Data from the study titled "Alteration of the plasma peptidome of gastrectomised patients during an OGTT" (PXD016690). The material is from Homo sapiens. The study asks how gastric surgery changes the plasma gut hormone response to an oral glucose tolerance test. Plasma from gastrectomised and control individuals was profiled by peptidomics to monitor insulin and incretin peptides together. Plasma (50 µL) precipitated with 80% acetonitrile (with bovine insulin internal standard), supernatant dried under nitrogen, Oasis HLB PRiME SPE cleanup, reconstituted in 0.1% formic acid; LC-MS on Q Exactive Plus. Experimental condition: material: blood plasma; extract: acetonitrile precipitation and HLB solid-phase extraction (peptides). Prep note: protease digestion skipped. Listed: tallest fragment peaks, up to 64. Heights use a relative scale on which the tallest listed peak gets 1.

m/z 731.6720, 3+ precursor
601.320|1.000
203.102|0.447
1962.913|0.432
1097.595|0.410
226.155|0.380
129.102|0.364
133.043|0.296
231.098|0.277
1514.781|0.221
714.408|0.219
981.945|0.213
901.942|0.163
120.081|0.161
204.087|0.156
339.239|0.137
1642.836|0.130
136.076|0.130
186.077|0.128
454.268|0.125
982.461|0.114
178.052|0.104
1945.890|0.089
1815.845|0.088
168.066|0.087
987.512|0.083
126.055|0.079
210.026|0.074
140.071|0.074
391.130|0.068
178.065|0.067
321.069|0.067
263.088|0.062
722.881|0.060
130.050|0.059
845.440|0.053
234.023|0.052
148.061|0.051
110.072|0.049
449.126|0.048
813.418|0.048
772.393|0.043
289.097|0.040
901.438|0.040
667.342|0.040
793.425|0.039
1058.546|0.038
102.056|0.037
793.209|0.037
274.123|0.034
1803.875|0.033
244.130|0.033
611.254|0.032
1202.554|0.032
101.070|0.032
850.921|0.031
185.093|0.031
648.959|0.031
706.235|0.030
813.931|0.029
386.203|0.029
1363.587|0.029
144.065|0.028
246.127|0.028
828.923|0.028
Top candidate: TEC[Carbamidomethyl]C[Carbamidomethyl]QAADKAAC[Carbamidomethyl]LLPKLDE (secure)
Calculated mass: 2191.9912 Da | Precursor error: +1.4 ppm | Bond coverage: 10 of 18 | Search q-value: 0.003 | Protein: Albumin (ALB, P02768) | Protein's organism: Homo sapiens | Stretches of unproven order: T1-E2, A6-A10, C12-L13, P15-L17
Identified fragments: 101.07 is imm(Q); 102.06 is imm(E); 130.05 is y(1)-H2O; 133.04 is imm(C(cam)); 148.06 is y(1); 203.10 is a(2); 226.16 is int. PK; 231.10 is b(2); 244.13 is int. DK; 246.13 is int. C[Carbamidomethyl]L-CO; 263.09 is y(2); 274.12 is int. C[Carbamidomethyl]L; 289.10 is int. C[Carbamidomethyl]Q; 321.07 is int. C[Carbamidomethyl]C[Carbamidomethyl]; 339.24 is int. LPK; 386.20 is int. AADK; 391.13 is b(3); 449.13 is int. C[Carbamidomethyl]C[Carbamidomethyl]Q; 454.27 is int. PKLD; 601.32 is y(5); 714.41 is y(6); 813.42 is y(15)-NH3++; 901.94 is y(16)++; 981.95 is y(17)++; 987.51 is y(8); 1058.55 is y(9); 1514.78 is y(14); 1642.84 is y(15); 1945.89 is y(17)-NH3; 1962.91 is y(17)